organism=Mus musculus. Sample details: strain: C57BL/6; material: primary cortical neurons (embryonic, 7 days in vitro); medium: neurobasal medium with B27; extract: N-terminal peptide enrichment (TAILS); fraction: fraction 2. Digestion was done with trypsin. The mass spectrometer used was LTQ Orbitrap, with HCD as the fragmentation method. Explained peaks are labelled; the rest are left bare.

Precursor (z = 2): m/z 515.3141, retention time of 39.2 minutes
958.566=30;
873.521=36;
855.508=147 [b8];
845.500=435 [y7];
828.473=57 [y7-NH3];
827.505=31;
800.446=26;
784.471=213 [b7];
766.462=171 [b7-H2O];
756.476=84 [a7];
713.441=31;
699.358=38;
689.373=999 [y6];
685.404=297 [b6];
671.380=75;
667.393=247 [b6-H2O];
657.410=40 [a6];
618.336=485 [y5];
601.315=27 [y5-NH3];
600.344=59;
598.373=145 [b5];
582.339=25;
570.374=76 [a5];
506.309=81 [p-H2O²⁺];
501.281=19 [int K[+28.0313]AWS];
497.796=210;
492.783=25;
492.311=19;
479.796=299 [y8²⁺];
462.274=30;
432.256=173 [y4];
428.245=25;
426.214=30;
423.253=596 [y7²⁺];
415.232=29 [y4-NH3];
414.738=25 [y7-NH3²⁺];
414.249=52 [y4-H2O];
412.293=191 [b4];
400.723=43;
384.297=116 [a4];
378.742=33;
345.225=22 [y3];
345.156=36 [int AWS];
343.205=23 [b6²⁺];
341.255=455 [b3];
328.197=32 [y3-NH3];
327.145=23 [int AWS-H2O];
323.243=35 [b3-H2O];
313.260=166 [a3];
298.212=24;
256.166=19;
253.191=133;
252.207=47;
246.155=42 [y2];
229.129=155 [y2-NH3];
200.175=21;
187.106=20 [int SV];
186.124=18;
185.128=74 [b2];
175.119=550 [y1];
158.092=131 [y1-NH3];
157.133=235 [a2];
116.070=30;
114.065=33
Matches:
1) ALK[+28.0313]AWSVAR | very likely, 90%
Modified residues: dimethylation on K3
Molecular formula: C48H80N14O11
Calculated monoisotopic mass: 1028.6131 Da
Precursor error: +0.5 ppm
Cleavages seen: 8 of 8
Species: Bos taurus
Precursor neutral mass: 1028.614 Da
Order not shown by the fragments: none